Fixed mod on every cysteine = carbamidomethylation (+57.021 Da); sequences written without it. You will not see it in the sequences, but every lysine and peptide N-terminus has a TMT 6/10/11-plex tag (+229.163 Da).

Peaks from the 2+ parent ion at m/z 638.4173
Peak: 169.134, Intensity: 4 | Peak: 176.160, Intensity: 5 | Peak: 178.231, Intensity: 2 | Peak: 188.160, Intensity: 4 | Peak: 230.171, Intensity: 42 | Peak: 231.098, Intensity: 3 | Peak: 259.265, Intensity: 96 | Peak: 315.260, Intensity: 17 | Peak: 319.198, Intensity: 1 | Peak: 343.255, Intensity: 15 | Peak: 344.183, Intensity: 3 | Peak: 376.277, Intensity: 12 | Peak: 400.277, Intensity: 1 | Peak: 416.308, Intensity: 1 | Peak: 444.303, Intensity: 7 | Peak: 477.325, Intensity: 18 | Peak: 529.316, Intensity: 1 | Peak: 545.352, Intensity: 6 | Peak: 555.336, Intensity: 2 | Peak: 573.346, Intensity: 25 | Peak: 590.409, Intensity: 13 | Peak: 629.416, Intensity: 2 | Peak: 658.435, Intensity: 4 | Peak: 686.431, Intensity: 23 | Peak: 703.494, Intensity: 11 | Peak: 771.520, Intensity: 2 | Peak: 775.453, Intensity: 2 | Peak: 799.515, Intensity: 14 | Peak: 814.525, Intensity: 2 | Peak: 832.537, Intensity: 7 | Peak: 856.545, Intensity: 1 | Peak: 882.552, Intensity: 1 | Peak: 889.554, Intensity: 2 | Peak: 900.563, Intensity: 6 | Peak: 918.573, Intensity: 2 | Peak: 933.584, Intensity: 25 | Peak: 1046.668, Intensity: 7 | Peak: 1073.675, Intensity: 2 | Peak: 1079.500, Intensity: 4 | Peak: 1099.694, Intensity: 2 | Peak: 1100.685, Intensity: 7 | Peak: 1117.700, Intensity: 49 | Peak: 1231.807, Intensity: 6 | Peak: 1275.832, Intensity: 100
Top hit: ITELLTK, probability 0.99
Calculated monoisotopic mass: 1274.8215 Da; Mass error: -1.2 ppm; Bonds covered: 6 of 6; Taxon: Bacillus subtilis; Measured neutral mass: 1274.820 Da; Order not shown by the fragments: none
Peak assignments:
230.171  whole tag
315.260  a(1)
343.255  b(1)
344.183  TEL internal
376.277  y(1)
416.308  a(2)
444.303  b(2)
477.325  y(2)
545.352  a(3)
555.336  b(3)-H2O
573.346  b(3)
590.409  y(3)
629.416  parent-H2O(2+)
658.435  a(4)
686.431  b(4)
703.494  y(4)
771.520  a(5)
799.515  b(5)
814.525  y(5)-H2O
832.537  y(5)
882.552  b(6)-H2O
900.563  b(6)
933.584  y(6)
1275.832  parent

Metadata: Derived from Bacillus subtilis PY79. For digestion, trypsin was used. Acquisition instrument: Orbitrap Fusion.